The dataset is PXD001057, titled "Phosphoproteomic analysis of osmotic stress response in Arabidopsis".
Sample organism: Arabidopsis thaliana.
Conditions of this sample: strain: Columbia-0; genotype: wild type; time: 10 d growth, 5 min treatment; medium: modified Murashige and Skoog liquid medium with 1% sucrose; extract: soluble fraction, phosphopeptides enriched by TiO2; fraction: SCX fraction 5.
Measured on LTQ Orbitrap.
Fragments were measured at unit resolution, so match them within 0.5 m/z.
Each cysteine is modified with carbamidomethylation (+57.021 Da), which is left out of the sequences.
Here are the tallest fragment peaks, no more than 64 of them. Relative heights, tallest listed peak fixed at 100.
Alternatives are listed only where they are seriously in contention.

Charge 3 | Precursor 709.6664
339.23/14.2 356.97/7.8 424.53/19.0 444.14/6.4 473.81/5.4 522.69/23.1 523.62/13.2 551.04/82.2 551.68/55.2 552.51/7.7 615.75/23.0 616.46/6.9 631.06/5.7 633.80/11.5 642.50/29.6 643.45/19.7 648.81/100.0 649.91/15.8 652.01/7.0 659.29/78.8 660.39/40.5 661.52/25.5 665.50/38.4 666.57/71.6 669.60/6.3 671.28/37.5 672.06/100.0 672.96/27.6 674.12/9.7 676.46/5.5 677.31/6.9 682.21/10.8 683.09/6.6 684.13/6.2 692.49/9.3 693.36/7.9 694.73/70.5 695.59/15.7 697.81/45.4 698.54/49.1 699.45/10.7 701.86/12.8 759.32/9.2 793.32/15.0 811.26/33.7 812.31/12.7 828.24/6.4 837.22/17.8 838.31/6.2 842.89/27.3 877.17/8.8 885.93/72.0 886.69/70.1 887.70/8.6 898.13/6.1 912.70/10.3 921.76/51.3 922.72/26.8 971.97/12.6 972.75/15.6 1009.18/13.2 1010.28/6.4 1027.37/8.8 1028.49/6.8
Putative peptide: [+42.0106]-AATASSEAS[+79.9663]EGPVM[+15.9949]GLINKR (50%); or [+42.0106]-AATASS[+79.9663]EASEGPVM[+15.9949]GLINKR (40%); or [+42.0106]-AATAS[+79.9663]SEASEGPVM[+15.9949]GLINKR (10%)
Observed mass: 2125.977 Da
Peak identities for the leading candidate:
* 672.06 = y(19)^3+
* 551.04 = y(10)^2+
* 885.93 = y(16)^2+
* 921.76 = y(17)^2+
* 665.50 = b(14)-H3PO4^2+
* 842.89 = y(15)^2+
* 615.75 = y(11)^2+ or y(18)-H3PO4^3+
* 424.53 = y(7)^2+
* 339.23 = b(4)-H2O
* 971.97 = y(18)^2+
* 1027.37 = b(10)
* 1028.49 = b(10) iso1
* 444.14 = b(5)
* 898.13 = b(9)
* 473.81 = y(8)^2+